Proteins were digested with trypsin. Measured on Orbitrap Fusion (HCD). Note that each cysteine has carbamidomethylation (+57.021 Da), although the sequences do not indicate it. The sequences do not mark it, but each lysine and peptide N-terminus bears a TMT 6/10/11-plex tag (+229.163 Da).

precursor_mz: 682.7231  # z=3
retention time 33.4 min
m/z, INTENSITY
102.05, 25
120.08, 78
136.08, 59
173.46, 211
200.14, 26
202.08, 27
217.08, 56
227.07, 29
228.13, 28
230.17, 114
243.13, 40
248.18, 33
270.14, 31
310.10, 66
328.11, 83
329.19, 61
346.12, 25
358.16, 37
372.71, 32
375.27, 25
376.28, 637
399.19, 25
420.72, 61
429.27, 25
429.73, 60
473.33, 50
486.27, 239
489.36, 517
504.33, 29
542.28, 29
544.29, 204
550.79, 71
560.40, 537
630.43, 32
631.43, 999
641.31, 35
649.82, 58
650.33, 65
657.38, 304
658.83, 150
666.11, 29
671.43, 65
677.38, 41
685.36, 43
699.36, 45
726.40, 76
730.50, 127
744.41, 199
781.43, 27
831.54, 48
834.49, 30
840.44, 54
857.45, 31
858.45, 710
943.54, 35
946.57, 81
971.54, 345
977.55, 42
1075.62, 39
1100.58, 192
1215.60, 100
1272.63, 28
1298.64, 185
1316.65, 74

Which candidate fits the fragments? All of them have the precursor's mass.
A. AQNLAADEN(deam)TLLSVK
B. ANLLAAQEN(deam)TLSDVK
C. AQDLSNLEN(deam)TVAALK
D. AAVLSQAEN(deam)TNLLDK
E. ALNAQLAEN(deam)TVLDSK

Best fit: C
Ion types: b and y; matched: 2 for A, 1 for B, 17 for C, 2 for D and 1 for E.

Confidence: 99%
Explained peaks: y1 (376.28), y2 (489.36), y3 (560.40), y4 (631.43), y5 (730.50), y6 (831.54), y7 (946.57), y8 (1075.62), b2 (429.27), b3 (544.29), b4 (657.38), b5 (744.41), b6 (858.45), b7 (971.54), b8 (1100.58), b9 (1215.60), b10 (1316.65), b5-H2O (726.40), b6-H2O (840.44), b10-H2O (1298.64), a7 (943.54), int(NL-CO) (200.14), int(SN) (202.08), int(N(deam)T) (217.08), int(NL) (228.13), int(LE) (243.13), int(EN(deam)T-H2O) (328.11), int(EN(deam)T) (346.12), int(LEN(deam)) (358.16), immonium E (102.05), cleaved tag (230.17)